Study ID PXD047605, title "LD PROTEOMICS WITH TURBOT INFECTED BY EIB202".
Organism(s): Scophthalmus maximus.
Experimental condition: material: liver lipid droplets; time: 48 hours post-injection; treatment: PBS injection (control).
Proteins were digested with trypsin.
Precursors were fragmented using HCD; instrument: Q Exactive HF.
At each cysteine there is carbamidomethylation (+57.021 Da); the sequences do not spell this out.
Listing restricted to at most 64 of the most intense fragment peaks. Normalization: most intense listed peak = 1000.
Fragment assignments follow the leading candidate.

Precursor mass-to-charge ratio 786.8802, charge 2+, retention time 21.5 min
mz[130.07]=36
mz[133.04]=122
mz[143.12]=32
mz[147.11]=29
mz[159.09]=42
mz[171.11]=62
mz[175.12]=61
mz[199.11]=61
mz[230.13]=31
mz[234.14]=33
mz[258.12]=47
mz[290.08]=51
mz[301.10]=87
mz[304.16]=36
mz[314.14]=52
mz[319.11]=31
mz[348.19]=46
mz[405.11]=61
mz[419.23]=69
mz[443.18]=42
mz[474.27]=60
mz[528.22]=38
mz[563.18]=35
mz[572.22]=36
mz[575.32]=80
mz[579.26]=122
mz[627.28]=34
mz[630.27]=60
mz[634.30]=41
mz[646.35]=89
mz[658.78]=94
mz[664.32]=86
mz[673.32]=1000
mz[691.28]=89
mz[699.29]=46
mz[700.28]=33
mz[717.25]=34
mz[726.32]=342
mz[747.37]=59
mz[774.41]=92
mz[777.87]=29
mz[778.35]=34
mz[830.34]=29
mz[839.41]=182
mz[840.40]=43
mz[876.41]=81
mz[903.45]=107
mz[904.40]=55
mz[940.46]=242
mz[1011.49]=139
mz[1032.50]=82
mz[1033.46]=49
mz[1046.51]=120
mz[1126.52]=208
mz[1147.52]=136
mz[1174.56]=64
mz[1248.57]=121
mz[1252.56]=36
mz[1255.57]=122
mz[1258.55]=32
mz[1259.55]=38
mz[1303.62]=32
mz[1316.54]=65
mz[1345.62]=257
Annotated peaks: [(175.12, "y1"), (304.16, "y2"), (474.27, "y4"), (575.32, "y5"), (646.35, "y6"), (774.41, "y7"), (903.45, "y8"), (1032.50, "y9"), (1147.52, "y10"), (1248.57, "y11"), (1345.62, "y12"), (673.32, "y12^2"), (664.32, "y12-H2O^2"), (1252.56, "b13-NH3"), (777.87, "precursor-H2O^2"), (314.14, "internal-PTD"), (443.18, "internal-PTDE"), (572.22, "internal-PTDEE"), (700.28, "internal-PTDEEQ")]
Interpretation: GGIPTDEEQATGLER, very high, 99%
Explained intensity: 42%
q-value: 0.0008
Specificity: one end was not made by the enzyme
Order taken from the database: G1-I3, G12-L13